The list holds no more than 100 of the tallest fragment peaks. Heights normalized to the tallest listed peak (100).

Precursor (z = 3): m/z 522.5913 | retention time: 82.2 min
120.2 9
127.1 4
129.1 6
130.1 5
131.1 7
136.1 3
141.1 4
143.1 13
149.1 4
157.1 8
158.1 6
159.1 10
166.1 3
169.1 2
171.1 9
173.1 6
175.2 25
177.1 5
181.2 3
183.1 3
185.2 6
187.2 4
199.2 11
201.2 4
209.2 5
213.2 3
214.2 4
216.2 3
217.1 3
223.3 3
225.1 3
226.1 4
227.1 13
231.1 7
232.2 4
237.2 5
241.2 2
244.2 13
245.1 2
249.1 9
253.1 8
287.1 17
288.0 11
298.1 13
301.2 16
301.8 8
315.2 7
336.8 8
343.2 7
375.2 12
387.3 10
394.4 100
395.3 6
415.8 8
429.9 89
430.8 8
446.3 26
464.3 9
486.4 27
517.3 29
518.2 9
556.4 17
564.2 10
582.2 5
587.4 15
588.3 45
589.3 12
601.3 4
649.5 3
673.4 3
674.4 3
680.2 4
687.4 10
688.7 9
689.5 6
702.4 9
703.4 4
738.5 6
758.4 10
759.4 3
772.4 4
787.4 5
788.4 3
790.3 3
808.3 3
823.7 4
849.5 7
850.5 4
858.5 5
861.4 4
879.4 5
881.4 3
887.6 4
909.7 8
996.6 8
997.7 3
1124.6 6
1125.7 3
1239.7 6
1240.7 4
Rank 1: EFGFTPEAVAAAAER [0.98]
Mass error: -0.1 ppm
Bond coverage: 9 of 14
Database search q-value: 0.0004
From protein: Transketolase (tkt, A0QWY0)
Measured neutral mass: 1564.752 Da
Stretches of unproven order: E1-T5, A13-E14
Marked peaks:
- y6+, 588.3
- y5+, 517.3
- y4+, 446.3
- y1+, 175.2
- y2-NH3+, 287.1
- b12-H2O++, 587.4
- y3+, 375.2
- y6+ 13C, 589.3
- b5-H2O+, 564.2
- y8+, 758.4
- y7+, 687.4
- imm. F, 120.2
- y5+ 13C, 518.2
- a2+, 249.1
- y1-H2O+, 157.1
- b5+, 582.2
- b8+, 879.4
- b8-H2O+, 861.4
- y9+, 887.6
- b7+, 808.3
- b7-H2O+, 790.3
- y8+ 13C, 759.4

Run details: Organism(s): Mycolicibacterium smegmatis. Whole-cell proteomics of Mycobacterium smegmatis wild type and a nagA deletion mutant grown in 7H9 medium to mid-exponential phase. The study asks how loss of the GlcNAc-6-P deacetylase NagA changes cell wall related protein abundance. Proteolysis was carried out with trypsin. Source instrument: Orbitrap Fusion. Fragment tolerance: 0.5 m/z.